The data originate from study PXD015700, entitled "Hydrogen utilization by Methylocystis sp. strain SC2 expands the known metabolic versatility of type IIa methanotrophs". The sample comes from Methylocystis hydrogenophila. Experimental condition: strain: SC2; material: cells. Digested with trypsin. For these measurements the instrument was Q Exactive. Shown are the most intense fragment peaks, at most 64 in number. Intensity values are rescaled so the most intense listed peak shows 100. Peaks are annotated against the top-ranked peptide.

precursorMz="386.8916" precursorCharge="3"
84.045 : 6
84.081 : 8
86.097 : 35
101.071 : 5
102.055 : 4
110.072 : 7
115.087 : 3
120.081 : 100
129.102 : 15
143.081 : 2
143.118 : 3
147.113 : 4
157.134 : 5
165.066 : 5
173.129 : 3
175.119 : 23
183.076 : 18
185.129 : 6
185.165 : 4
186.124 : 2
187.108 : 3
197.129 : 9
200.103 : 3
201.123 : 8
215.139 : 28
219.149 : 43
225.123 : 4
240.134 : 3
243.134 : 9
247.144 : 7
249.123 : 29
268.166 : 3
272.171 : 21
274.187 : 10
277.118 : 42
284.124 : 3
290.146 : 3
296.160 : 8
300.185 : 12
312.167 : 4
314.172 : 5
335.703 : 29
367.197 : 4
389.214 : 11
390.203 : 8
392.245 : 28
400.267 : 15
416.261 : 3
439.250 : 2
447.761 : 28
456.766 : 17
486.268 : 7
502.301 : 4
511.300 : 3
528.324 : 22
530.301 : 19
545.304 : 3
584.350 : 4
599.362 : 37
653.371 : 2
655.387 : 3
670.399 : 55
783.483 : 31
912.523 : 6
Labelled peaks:
  175.119 y1 +R
  272.171 y2 +P
  400.267 y3 +K
  528.324 y4 +Q
  599.362 y5 +A
  300.185 y5++
  670.399 y6 +A
  335.703 y6++
  783.483 y7 +L
  392.245 y7++
  912.523 y8 +E
  456.766 y8++
  530.301 y9++ +F
  247.144 b2 +VF
  511.300 y4-NH3
  653.371 y6-NH3
  447.761 y8-H2O++
  219.149 a2
  115.087 int. AA-CO
  143.081 int. AA
  157.134 int. LA-CO
  185.129 int. LA
  200.103 int. AQ
  215.139 int. EL-CO
  225.123 int. EL-H2O
  243.134 int. EL
  249.123 int. FE-CO
  277.118 int. FE
  296.160 int. ELA-H2O
  314.172 int. ELA
  390.203 int. FEL
  84.045 immonium E-H2O
  84.081 immonium K-NH3
  86.097 immonium L/I
  101.071 immonium Q
  102.055 immonium E
  120.081 immonium F
Peptide: VFELAAQKPR
Confidence: almost certain
Other candidates: none found
Modifications: none; Calculated mass: 1157.6557 Da; Mass error: -2.3 ppm; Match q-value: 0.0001; Measured neutral mass: 1157.653 Da; Order not shown by the fragments: none